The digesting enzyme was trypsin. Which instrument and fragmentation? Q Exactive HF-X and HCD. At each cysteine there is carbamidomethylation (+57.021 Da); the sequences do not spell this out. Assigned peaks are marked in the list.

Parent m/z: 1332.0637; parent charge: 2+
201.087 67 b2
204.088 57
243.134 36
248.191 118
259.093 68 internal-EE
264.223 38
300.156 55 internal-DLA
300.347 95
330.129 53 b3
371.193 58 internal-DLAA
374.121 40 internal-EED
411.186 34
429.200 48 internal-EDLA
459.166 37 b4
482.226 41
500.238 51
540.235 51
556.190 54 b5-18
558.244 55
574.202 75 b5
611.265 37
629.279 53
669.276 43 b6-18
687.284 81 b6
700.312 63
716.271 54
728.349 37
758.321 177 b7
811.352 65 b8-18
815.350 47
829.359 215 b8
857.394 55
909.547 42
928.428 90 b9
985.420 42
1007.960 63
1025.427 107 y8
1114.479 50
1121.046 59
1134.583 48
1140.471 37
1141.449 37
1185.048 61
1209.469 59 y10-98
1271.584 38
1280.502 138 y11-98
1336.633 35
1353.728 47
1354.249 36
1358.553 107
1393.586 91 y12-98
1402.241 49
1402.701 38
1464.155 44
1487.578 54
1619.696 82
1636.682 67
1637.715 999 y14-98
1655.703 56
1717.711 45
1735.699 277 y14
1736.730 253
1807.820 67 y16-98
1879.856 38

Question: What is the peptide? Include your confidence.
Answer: AEEEDLAAVPFLAS[Phospho]DNEEEEDEK[Label:2H(4)], secure

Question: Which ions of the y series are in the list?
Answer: y8 and y14.

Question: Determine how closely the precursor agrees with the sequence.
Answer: The calculated m/z is 1332.0571, so the error is +4.9 ppm.

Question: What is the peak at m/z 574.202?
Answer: m/z 574.202: b5, the first 5 residues (AEEED), charge 1+.